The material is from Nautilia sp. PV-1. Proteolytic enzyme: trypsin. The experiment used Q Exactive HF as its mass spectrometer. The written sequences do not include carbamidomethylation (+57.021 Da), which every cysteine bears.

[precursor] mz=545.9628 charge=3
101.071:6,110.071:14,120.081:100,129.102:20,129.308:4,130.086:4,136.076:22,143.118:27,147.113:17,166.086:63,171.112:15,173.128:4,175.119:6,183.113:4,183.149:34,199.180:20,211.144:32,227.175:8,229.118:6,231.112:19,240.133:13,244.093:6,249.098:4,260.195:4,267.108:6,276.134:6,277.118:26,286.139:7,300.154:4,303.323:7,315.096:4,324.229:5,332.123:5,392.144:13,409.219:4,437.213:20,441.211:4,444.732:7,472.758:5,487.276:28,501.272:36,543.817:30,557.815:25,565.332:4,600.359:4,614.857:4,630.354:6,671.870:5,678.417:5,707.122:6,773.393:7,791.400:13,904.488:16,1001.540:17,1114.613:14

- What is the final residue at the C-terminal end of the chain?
  F (phenylalanine).

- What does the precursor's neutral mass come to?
  Mass (neutral) 1634.867 Da, computed as (m/z − 1.00728) × 3.

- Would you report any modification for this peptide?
  Nope.

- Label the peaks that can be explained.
  166.086 (y1) | 171.112 (b2) | 300.154 (b3) | 437.213 (b4) | 791.400 (b7) | 444.732 (b8++) | 1001.540 (b9) | 501.272 (b9++) | 1114.613 (b10) | 557.815 (b10++) | 671.870 (b12++) | 276.134 (y2-H2O) | 277.118 (y2-NH3) | 392.144 (y3-NH3) | 773.393 (b7-H2O) | 143.118 (a2) | 409.219 (a4) | 183.149 (internal-PI-CO) | 199.180 (internal-II-CO) | 211.144 (internal-PI) | 227.175 (internal-II) | 229.118 (internal-VE) | 244.093 (internal-DQ) | 249.098 (internal-EH-H2O) | 267.108 (internal-EH) | 324.229 (internal-PII) | 565.332 (internal-PKEPI) | 678.417 (internal-PKEPII) | 101.071 (immonium Q) | 110.071 (immonium H) | 120.081 (immonium F)

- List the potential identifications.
  AVEHPKEPIILDQF - secure

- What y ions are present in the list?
  y1.

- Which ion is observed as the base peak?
  The peak at m/z 120.081 is immonium F: the immonium ion of phenylalanine.